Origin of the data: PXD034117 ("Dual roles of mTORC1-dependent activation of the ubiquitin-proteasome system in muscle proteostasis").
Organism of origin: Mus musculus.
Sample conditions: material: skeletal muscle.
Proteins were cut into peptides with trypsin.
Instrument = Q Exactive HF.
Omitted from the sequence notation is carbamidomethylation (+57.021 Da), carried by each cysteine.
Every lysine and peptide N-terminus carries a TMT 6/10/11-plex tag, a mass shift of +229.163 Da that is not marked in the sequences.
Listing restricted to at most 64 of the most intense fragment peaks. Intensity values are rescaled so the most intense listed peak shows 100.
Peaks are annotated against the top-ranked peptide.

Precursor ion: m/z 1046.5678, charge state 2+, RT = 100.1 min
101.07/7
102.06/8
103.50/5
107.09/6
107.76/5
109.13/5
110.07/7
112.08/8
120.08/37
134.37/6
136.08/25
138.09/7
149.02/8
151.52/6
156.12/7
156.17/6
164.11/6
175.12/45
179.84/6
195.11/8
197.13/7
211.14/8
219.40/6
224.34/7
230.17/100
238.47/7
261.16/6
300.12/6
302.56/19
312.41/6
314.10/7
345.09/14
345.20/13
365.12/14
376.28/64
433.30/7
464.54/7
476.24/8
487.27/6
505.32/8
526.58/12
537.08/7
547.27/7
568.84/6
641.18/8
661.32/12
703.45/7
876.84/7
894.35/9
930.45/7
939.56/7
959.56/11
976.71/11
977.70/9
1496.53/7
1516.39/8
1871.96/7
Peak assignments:
y(1)	175.12
whole tag	230.17
b(1)	345.20
b(2)	476.24
b(3)	547.27
b(4)	661.32
b(7)	930.45
Putative peptide: DMANPTALLLSAVM[+15.9949]MLR (confidence 55%); else DMANPTALLLSAVMM[+15.9949]LR (confidence 35%)
Observed mass: 2091.121 Da